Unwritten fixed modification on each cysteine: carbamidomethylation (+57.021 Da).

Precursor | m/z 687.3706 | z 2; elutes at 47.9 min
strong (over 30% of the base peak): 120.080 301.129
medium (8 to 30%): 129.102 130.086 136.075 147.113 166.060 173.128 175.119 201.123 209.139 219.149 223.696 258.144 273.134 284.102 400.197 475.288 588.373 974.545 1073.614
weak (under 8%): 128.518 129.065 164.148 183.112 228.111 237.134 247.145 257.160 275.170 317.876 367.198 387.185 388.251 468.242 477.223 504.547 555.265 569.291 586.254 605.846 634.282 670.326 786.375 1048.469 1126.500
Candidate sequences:
#1 YHVGETVLSLQK (99%)
Chemical formula: C62H100N16O19
Theoretical neutral mass: 1372.7351 Da
Share of listed intensity explained: 70%
Bonds covered: 9 of 11
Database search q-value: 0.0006
Observed mass: 1372.727 Da
Interpreted peaks: 129.102 -> y(1)-H2O, 130.086 -> y(1)-NH3, 136.075 -> Imm-Y, 147.113 -> y(1), 173.128 -> TV-CO internal, 183.112 -> TV-H2O internal, 201.123 -> TV internal, 209.139 -> HV-CO internal, 237.134 -> HV internal, 257.160 -> y(2)-H2O, 258.144 -> y(2)-NH3, 273.134 -> a(2), 275.170 -> y(2), 301.129 -> b(2), 387.185 -> VGET internal, 388.251 -> y(3), 400.197 -> b(3), 475.288 -> y(4), 586.254 -> b(5), 588.373 -> y(5), 605.846 -> y(11) 2+, 786.375 -> b(7), 974.545 -> y(9), 1073.614 -> y(10)

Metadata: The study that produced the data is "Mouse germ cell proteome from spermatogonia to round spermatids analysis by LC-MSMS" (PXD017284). This sample is of Mus musculus origin. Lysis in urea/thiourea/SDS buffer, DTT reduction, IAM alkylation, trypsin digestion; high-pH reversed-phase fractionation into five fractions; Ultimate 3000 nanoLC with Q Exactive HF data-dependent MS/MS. The sample: material: male germ cells; fraction: fraction 3. The protease here was trypsin. Precursors were fragmented using HCD; instrument: Q Exactive HF.